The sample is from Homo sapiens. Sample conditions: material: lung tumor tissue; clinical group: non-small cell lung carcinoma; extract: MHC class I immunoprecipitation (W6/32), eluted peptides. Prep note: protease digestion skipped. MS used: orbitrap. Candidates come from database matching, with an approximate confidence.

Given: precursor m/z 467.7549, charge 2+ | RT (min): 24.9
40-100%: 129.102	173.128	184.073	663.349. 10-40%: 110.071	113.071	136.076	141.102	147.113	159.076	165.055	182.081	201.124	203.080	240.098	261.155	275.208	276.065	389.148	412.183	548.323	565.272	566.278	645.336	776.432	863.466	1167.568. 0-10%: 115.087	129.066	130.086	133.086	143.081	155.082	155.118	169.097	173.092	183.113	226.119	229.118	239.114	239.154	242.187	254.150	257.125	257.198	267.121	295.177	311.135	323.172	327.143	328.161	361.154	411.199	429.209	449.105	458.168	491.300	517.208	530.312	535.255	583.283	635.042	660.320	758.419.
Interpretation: ASIDGCIKK
Confidence: 99%
Modifications: none | Mass error: -0.1 ppm | Share of listed intensity explained: 44% | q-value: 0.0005 | From protein: Schlafen family member 5 (SLFN5, Q08AF3) | Organism: Homo sapiens
Peak annotations: y6 at 663.349; y1-H2O at 129.102; y7 at 776.432; y5 at 548.323; b2 at 159.076; y2 at 275.208; y8 at 863.466; internal DGC at 276.065; y1 at 147.113; internal IDGC at 389.148; y6-H2O at 645.336; y1-NH3 at 130.086; y6-H2O++ at 323.172; y2-H2O at 257.198; b3-H2O at 254.150; y4 at 491.300; y7-H2O at 758.419